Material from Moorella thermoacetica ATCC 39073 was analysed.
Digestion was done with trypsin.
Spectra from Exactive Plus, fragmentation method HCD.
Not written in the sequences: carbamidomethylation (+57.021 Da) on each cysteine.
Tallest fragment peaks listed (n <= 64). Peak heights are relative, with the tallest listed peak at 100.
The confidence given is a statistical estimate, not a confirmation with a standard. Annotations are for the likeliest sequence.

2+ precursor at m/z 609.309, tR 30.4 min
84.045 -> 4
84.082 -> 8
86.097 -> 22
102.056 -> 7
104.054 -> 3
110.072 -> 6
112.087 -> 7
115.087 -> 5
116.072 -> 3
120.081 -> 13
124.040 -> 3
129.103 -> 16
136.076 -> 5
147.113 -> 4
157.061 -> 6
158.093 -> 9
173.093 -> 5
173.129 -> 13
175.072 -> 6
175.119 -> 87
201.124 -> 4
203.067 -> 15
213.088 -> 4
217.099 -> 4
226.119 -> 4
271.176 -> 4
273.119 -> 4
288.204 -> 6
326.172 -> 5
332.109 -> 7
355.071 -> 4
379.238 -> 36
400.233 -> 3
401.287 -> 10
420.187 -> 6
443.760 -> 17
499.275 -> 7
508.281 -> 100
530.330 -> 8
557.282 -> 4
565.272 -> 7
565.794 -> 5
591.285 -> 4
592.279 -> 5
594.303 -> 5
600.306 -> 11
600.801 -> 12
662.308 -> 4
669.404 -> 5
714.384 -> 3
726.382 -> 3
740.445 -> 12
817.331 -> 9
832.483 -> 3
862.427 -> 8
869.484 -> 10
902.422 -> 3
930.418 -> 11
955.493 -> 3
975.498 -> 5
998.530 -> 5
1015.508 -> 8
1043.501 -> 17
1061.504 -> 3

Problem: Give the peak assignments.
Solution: 175.119 = y1 +R | 288.204 = y2 +L | 401.287 = y3 +L | 530.330 = y4 +E | 379.238 = y6++ +AR | 443.760 = y7++ +E | 508.281 = y8++ +E | 565.794 = y9++ +D | 203.067 = b2 +SD | 332.109 = b3 +E | 817.331 = b7 | 930.418 = b8 +L | 1043.501 = b9 +L | 158.093 = y1-NH3 | 271.176 = y2-NH3 | 669.404 = y5-NH3 | 740.445 = y6-NH3 | 869.484 = y7-NH3 | 998.530 = y8-NH3 | 499.275 = y8-H2O++ | 557.282 = y9-NH3++ | 175.072 = a2 | 902.422 = a8 | 1015.508 = a9 | 600.306 = p-H2O++ | 600.801 = p-NH3++ | 84.045 = imm E-H2O | 86.097 = imm L/I | 102.056 = imm E | 112.087 = imm R-NH3

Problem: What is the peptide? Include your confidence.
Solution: SDEEARELLR (0.99)

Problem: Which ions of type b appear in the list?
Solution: b2, b3, b7, b8 and b9.